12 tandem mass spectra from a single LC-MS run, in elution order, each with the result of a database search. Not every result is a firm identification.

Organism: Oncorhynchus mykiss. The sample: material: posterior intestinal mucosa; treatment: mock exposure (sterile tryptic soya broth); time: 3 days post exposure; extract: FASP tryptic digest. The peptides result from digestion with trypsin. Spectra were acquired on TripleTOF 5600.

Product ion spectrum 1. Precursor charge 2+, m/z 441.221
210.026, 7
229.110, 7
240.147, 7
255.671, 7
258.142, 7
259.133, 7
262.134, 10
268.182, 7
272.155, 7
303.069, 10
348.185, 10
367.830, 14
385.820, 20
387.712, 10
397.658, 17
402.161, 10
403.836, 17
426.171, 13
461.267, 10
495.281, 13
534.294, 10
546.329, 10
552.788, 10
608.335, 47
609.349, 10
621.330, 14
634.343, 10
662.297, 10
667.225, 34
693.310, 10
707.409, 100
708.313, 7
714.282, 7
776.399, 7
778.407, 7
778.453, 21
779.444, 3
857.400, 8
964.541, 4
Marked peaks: -
Proposed sequence: unknown

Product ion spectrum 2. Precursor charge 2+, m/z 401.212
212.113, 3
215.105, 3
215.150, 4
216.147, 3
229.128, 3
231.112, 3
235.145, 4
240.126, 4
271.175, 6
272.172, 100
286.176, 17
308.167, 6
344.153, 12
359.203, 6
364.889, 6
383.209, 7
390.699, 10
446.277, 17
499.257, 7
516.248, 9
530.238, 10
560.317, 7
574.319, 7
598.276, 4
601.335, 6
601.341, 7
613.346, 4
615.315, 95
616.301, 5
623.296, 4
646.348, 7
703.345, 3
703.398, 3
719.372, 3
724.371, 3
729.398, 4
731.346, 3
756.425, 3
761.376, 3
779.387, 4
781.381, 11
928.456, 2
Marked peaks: -
Proposed sequence: none found

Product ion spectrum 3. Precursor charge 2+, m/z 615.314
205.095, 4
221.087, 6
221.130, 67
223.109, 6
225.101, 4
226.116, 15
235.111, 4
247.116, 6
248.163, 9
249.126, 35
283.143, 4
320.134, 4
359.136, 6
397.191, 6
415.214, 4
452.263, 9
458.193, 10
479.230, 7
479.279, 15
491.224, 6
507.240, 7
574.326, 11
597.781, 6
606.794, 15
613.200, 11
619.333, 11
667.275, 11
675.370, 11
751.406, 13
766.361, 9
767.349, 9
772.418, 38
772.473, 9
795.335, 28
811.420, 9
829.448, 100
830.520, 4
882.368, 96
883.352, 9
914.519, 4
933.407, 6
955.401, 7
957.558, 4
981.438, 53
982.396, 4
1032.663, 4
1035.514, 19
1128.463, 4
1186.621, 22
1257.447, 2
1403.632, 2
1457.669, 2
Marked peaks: -
Proposed sequence: no reliable match

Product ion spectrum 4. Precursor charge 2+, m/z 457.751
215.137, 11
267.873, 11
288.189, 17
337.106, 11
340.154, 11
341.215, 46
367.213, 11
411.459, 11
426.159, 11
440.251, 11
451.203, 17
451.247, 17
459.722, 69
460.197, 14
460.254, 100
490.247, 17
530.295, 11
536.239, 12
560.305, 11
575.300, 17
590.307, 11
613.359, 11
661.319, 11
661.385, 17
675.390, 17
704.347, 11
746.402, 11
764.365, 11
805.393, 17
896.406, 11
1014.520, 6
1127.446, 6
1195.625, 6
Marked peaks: -
Proposed sequence: unassigned

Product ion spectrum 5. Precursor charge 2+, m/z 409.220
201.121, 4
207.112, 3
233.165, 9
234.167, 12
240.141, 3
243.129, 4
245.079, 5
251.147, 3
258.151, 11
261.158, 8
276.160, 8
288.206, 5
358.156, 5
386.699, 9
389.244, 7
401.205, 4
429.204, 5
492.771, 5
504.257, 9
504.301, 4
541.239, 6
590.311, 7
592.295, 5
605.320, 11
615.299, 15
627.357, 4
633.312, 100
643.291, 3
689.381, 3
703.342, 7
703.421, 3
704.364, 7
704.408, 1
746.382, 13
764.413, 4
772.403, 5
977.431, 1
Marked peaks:
m/z 276.16: y(2) +EK
m/z 389.24: y(3) +L
m/z 504.26: y(4) +D
m/z 633.31: y(5) +E
m/z 746.38: y(6) +L
m/z 429.20: b(4)
m/z 258.15: y(2)-H2O
m/z 615.30: y(5)-H2O
m/z 401.21: a(4)
m/z 245.08: int(ED)
Proposed sequence: ALEDLEK (0.85); or another sequence or form (0.15)

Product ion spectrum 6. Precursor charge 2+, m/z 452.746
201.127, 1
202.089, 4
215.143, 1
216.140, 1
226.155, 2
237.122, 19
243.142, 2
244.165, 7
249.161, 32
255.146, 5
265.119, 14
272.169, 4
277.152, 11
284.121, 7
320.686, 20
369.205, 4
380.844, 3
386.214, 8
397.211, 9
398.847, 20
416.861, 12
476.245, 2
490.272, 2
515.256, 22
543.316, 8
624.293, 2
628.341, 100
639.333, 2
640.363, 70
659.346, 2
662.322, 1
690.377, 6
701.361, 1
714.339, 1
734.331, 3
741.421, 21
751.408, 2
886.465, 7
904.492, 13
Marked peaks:
m/z 272.17: y(2) +PR
m/z 386.21: y(3) +N
m/z 515.26: y(4) +E
m/z 628.34: y(5) +I
m/z 741.42: y(6) +I
m/z 277.15: b(2) +YI
m/z 255.15: y(2)-NH3
m/z 249.16: a(2)
Proposed sequence: YIIENPR (0.90)

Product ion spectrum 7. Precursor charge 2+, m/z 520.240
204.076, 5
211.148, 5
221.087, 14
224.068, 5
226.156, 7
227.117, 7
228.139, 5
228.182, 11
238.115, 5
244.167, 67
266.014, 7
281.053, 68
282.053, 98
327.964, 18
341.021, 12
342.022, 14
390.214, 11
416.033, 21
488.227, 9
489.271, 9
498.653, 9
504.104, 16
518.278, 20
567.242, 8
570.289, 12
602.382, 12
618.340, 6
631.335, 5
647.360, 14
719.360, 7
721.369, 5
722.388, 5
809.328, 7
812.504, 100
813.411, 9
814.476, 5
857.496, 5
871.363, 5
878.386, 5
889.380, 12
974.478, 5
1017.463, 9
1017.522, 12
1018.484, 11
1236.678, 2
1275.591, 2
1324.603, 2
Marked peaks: -
Proposed sequence: no confident match

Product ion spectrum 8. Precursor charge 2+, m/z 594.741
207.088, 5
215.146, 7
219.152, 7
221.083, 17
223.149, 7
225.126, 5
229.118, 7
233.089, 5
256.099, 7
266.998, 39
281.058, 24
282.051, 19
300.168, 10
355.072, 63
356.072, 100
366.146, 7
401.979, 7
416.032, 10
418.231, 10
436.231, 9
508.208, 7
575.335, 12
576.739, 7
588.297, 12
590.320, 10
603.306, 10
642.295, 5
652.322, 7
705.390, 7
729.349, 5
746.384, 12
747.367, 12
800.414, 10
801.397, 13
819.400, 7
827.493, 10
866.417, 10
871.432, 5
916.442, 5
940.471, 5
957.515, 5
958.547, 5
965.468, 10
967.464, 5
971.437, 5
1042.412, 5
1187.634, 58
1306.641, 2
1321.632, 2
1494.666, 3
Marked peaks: -
Proposed sequence: unidentified

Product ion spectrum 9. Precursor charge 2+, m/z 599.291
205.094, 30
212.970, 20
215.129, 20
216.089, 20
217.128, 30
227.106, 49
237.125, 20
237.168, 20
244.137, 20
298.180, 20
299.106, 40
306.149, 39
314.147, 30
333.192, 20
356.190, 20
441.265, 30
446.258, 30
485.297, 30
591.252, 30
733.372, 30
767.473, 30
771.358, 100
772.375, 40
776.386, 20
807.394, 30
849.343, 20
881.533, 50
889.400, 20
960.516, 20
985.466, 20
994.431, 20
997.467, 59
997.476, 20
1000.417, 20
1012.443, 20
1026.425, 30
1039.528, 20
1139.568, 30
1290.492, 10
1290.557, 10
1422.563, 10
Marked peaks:
m/z 333.19: y(2) +WK
m/z 771.36: y(6)
m/z 997.47: y(8) +PE
m/z 298.18: b(3) +SLP
Proposed sequence: SLPEPPDEWK (0.55); or another sequence or form (0.45)

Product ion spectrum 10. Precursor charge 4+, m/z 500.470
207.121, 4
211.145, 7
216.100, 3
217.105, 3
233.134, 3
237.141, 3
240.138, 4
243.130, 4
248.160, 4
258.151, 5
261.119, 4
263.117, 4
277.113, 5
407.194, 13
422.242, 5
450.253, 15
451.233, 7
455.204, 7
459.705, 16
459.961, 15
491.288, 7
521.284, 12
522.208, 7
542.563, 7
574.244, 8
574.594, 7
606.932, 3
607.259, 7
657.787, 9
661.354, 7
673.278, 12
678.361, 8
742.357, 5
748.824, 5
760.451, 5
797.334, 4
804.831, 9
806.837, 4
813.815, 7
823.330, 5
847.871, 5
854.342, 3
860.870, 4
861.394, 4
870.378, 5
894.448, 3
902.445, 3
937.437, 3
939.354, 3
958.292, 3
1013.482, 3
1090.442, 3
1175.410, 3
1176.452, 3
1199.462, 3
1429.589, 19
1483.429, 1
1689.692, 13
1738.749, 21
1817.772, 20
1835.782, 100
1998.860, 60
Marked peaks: -
Proposed sequence: unassigned

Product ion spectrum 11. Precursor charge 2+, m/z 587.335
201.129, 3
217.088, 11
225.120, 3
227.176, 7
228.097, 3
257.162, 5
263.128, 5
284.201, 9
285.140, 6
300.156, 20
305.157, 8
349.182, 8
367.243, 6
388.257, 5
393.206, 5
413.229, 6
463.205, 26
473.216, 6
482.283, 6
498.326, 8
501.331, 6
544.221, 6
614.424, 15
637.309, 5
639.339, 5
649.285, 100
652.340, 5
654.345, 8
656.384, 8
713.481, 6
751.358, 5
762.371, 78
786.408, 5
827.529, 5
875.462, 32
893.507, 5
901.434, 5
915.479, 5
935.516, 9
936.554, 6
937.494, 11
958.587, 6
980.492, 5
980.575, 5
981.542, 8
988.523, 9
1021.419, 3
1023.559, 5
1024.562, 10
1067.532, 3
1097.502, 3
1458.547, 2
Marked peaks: -
Proposed sequence: no peptide assigned

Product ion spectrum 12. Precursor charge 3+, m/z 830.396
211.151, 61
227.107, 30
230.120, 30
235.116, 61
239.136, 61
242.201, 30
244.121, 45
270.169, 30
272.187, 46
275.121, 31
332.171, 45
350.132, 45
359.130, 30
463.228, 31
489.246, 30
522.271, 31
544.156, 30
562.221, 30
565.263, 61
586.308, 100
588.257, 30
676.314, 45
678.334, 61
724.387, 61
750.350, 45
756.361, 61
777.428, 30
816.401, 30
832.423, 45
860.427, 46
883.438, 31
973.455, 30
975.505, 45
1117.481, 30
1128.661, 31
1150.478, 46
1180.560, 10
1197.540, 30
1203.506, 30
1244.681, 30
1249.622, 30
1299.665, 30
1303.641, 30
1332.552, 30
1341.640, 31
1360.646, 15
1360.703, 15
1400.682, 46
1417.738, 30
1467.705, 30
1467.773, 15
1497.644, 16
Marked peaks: -
Proposed sequence: unassigned